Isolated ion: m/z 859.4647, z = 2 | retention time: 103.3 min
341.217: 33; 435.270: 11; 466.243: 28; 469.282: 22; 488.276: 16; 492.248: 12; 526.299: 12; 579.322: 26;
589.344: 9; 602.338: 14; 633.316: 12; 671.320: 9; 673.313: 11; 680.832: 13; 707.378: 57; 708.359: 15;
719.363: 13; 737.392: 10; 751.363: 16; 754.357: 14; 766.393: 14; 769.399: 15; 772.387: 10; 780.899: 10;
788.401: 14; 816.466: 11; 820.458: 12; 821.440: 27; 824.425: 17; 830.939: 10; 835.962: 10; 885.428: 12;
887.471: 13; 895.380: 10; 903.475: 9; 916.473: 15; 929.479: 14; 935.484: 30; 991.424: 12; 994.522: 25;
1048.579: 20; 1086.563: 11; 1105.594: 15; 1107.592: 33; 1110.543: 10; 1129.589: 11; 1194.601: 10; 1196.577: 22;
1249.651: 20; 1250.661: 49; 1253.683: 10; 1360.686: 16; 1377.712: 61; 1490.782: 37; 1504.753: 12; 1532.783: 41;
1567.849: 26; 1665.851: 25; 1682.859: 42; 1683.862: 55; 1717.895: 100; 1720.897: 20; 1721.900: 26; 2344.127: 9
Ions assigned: 466.243 y3, 579.322 y4, 707.378 y6, 820.458 y7, 935.484 y8, 1048.579 y9, 1105.594 y10, 1249.651 y12, 1377.712 y13, 1490.782 y14, 341.217 b3, 469.282 b4, 526.299 b5, 1360.686 y13-NH3, 737.392 y14-NH3^2, 994.522 b10-NH3
Peptide call: NLLQGSGLDLGAIYQR [confident, 99%]
Elemental formula: C75H124N22O24
Monoisotopic mass: 1716.9159 Da
Cleavages seen: 11 of 15
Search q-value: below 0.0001
Organism: Homo sapiens

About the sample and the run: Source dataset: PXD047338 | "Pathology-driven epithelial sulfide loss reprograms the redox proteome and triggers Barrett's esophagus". Biological source: Homo sapiens. Experimental condition: material: esophageal biopsy. Proteins were cut into peptides with trypsin. Instrument used: timsTOF Pro 2.